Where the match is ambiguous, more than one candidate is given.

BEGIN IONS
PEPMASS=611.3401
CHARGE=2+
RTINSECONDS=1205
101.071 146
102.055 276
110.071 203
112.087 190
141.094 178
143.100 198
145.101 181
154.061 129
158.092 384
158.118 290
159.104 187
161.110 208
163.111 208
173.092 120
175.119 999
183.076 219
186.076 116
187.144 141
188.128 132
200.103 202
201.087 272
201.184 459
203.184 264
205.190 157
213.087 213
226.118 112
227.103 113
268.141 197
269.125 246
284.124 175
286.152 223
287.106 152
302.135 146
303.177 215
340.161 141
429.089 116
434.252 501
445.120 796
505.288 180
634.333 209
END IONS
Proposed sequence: [+304.2054]-EAETLAQR
Chance of being right: 99%
Mods: an iTRAQ 8-plex tag on the N-terminus
Formula: C44[13C]7H88N15[15N]O18
Calculated mass: 1220.6668 Da
Precursor mass error: -0.9 ppm
Intensity explained: 38%
Bond coverage: 5 of 7
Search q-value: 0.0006
Measured neutral mass: 1220.666 Da
Order taken from the database: T4-A6
Labelled peaks: 101.07 = imm. Q, 102.06 = imm. E, 112.09 = imm. R-NH3, 158.09 = y1-NH3, 175.12 = y1, 284.12 = internal AET-H2O, 286.15 = y2-NH3, 302.14 = internal AET, 303.18 = y2, 434.25 = b1, 505.29 = b2, 634.33 = b3

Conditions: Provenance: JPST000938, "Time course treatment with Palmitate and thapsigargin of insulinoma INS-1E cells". Species sampled: Rattus rattus. Sample details: material: INS-1E insulinoma cells; strain: INS-1E. Digestion protease: trypsin. Instrument: LTQ Orbitrap Velos, HCD.